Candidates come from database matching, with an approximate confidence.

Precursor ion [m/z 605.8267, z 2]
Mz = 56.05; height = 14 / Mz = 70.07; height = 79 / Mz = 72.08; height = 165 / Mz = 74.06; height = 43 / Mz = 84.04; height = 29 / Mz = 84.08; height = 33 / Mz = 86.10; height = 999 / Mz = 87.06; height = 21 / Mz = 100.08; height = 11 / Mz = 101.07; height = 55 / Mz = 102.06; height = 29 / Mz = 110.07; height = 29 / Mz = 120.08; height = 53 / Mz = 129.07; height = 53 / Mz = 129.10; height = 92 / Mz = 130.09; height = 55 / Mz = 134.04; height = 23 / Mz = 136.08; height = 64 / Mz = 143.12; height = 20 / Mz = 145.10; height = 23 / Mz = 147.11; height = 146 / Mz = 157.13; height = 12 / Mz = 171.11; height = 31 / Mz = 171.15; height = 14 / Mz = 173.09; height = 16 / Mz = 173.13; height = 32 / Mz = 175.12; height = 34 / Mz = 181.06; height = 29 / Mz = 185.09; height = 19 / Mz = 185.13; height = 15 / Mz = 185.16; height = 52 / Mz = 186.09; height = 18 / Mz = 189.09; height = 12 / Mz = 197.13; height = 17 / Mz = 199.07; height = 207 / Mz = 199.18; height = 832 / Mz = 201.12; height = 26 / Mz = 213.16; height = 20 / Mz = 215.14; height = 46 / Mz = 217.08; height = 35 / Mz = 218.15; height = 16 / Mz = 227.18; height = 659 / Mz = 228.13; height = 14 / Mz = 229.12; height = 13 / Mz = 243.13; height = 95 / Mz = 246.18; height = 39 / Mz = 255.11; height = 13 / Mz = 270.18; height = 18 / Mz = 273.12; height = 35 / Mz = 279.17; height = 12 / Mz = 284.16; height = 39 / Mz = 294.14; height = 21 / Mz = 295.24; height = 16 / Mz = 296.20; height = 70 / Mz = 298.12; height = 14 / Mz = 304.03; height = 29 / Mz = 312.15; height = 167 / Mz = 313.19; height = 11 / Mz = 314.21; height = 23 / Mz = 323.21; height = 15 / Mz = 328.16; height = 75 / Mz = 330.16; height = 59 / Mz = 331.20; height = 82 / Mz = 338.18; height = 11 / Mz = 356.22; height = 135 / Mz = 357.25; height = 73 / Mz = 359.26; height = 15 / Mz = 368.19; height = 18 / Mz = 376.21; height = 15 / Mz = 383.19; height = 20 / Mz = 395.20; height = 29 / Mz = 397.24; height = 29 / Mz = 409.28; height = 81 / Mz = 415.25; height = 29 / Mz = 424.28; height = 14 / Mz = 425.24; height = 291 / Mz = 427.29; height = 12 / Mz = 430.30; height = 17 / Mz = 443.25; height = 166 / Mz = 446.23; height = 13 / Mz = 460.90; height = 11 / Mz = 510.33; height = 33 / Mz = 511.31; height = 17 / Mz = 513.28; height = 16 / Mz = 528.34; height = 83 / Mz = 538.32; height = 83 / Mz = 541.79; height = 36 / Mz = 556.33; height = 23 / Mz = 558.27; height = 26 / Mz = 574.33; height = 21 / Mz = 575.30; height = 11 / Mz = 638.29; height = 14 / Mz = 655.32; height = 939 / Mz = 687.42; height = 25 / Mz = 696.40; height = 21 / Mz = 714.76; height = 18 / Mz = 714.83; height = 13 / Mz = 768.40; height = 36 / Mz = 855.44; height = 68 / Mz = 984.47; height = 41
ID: LLESIPYGYR
Probability correct: 99%
Monoisotopic mass: 1209.6394 Da
Precursor mass error: -0.4 ppm
Protein: SnoaL-like domain-containing protein (CNAG_06302, J9W0Q8)
Organism: Cryptococcus neoformans
Order not shown by the fragments: none
Fragment matches:
70.07,Imm-P
84.04,Imm-E-H2O
86.10,Imm-L/I
102.06,Imm-E
136.08,Imm-Y
173.13,int SI-CO
175.12,y1
189.09,int ES-CO
199.07,int ES-H2O
199.18,a2
201.12,int SI
215.14,int LE-CO
217.08,int ES
227.18,b2
243.13,int LE
312.15,int LES-H2O
328.16,y5^2
330.16,int LES
338.18,y2
356.22,b3
395.20,y3
415.25,a4
425.24,b4-H2O
443.25,b4
528.34,a5
538.32,b5-H2O
556.33,b5
558.27,y4
638.29,y5-NH3
655.32,y5
768.40,y6
855.44,y7
984.47,y8

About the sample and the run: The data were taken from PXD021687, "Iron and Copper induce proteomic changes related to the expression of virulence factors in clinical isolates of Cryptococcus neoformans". Sample source (organism): Cryptococcus neoformans VNI. Conditions of this sample: strain: clinical isolate 2807 (VNI); material: cytoplasmic protein extract of yeast cells; medium: minimal medium. Proteolysis: trypsin. Which instrument? Q Exactive HF.